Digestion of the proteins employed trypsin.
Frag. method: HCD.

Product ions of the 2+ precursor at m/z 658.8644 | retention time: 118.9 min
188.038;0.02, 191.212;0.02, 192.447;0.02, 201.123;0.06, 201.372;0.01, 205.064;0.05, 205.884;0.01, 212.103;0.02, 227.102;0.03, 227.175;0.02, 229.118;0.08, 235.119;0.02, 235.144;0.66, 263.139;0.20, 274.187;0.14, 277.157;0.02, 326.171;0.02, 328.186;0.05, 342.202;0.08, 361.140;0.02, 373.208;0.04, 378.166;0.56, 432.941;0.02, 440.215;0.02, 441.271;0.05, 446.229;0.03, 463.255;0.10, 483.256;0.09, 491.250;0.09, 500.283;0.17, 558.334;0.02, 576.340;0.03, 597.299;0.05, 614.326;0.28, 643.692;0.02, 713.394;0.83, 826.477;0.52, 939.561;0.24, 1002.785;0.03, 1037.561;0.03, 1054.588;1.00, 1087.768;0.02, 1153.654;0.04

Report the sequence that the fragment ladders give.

From precursor m/z 658.8644 and charge 2+, the neutral mass comes to 1315.714 Da.

y series, C-terminal end first, starting from the mass of water plus a proton (19.018):
y2 274.187: +255.169 = a mass that would fit R + V
y4 500.283: +226.096 = a mass that would fit E + P
y5 614.326: +114.043 = N
y6 713.394: +99.068 = V
y7 826.477: +113.083 = L/I
y8 939.561: +113.084 = L/I
y9 1054.588: +115.027 = D
y10 1153.654: +99.066 = V
Subtracting the last y ion from MH+: 163.07 = Y

Stepping through the b ions from the N-terminus, beginning from a proton (1.007):
b2 263.139: +262.132 = a mass that would fit V + Y
b3 378.166: +115.027 = D
b4 491.250: +113.084 = L/I

What the steps support is YVDLLVN<226.096><255.169>; they leave the rest open. Leu and Ile weigh the same, so both are written L.

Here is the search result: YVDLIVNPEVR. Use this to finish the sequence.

The gap of 226.096 is PE, calculated 226.095.
The gap of 255.169 is VR, calculated 255.170.
The whole peptide comes to 1315.714 Da, against 1315.714 measured.

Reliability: high
Matched peaks: 1054.588 = y9; 713.394 = y6; 235.144 = a2; 378.166 = b3; 826.477 = y7; 614.326 = y5; 939.561 = y8; 263.139 = b2; 500.283 = y4; 274.187 = y2; 463.255 = a4; 483.256 = y4-NH3; 491.250 = b4; 342.202 = int. DLI; 229.118 = int. DL; 201.123 = int. DL-CO; 597.299 = y5-NH3; 441.271 = int. VDLI; 328.186 = int. VDL; 1153.654 = y10; 1037.561 = y9-NH3; 227.102 = int. PE; 227.175 = int. LI; 440.215 = int. VNPE; 212.103 = int. NP; 326.171 = int. PEV